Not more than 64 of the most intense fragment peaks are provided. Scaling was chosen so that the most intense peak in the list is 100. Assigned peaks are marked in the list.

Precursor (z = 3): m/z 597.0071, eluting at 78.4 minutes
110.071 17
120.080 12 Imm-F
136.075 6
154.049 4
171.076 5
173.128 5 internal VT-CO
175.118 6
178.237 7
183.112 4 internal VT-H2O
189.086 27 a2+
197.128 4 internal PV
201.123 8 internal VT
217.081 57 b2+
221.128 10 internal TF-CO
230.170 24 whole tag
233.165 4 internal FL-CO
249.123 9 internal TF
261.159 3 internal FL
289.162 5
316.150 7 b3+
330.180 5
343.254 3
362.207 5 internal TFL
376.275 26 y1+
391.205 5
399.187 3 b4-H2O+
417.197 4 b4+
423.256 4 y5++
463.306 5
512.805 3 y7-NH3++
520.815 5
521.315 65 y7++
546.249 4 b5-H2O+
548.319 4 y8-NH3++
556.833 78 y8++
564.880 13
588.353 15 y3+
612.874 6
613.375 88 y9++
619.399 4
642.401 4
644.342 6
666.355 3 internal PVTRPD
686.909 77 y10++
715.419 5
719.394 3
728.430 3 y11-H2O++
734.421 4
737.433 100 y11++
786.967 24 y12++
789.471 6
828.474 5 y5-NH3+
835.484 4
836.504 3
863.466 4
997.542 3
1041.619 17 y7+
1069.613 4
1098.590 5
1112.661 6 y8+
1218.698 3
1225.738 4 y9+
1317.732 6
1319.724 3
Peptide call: SEVTFLAPVTRPDK[TMT6plex]
How sure: 99%
Calculated mass: 1787.9984 Da
Mass error: +0.6 ppm
Explained intensity: 82%
Backbone bonds with an ion: 9 of 13
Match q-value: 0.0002
Protein match: Fumarylacetoacetase-like C-terminal domain-containing protein (FAHD2A, A0ABI7Y0I2)
Species: Felis catus

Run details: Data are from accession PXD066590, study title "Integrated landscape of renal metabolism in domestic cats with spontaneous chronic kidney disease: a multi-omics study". Sample from Felis catus. Conditions of this sample: material: kidney cortex. Digested with trypsin. Spectra were acquired on Orbitrap Fusion Lumos.